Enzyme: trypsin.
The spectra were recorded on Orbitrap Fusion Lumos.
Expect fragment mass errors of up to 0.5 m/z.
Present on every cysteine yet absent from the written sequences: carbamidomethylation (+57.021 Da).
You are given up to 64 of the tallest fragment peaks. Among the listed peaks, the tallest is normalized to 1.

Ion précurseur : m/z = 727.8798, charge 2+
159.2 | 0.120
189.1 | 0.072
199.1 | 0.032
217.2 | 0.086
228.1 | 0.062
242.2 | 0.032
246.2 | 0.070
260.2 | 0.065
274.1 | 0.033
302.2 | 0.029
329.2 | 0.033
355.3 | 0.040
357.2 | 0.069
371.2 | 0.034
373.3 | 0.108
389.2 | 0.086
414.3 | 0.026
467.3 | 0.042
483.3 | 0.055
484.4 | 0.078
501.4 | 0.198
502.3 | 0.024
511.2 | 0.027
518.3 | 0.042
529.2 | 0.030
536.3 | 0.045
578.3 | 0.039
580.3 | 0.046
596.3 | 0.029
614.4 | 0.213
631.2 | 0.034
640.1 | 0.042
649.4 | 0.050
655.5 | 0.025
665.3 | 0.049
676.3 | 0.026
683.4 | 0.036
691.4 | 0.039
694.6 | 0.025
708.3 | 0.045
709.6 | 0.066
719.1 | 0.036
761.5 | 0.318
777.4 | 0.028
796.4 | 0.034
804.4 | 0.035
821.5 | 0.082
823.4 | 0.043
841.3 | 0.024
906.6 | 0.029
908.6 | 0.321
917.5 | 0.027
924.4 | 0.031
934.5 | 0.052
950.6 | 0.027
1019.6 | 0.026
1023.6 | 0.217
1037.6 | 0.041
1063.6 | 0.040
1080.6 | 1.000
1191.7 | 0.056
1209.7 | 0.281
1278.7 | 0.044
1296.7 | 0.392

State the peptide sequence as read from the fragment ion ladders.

The precursor is at m/z 727.8798, its charge is 2+, and its neutral mass is 1453.745 Da.

The y ladder begins at 19.018 (water plus a proton) and is read from the C-terminus:
y2 260.2: +241.2 = tentatively K/Q + L/I, order unknown
y3 373.3: +113.1 = L/I
y4 501.4: +128.1 = K/Q
y5 614.4: +113.0 = L/I
y6 761.5: +147.1 = F
y7 908.6: +147.1 = F
y8 1023.6: +115.0 = D
y9 1080.6: +57.0 = G
y10 1209.7: +129.1 = E
y11 1296.7: +87.0 = S
The whole peptide (MH+) lies 158.1 above the last y ion, matching tentatively A + S, or G + T, order unknown

Stepping through the b ions from the N-terminus, beginning from a proton (1.007):
b2 159.2: +158.2 = tentatively A + S, or G + T, order unknown
b3 246.2: +87.0 = S
b? 841.3: +595.1 = a stretch that the mass alone does not identify

These steps get as far as [158.2 Da]SEGDFFL(K/Q)L[241.2 Da], leaving the gaps open. L = Leu or Ile.

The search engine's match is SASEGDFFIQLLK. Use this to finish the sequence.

158.2: SA, 158.069 by calculation
241.2: LK, 241.179 by calculation
Its calculated mass is 1453.745 Da, and the precursor gives 1453.745.

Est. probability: 0.99
Fragment ions: {"y2": 260.2, "y3": 373.3, "y4": 501.4, "y5": 614.4, "y6": 761.5, "y7": 908.6, "y8": 1023.6, "y9": 1080.6, "y10": 1209.7, "y11": 1296.7, "b2": 159.2, "b3": 246.2, "b8": 841.3, "y2-H2O": 242.2, "y3-H2O": 355.3, "y4-H2O": 483.3, "y4-NH3": 484.4, "y9-NH3": 1063.6, "y10-H2O": 1191.7, "y11-H2O": 1278.7, "b3-H2O": 228.1, "b4-H2O": 357.2, "b5-H2O": 414.3, "b6-H2O": 529.2, "b7-H2O": 676.3, "b8-H2O": 823.4, "y4 13C": 502.3}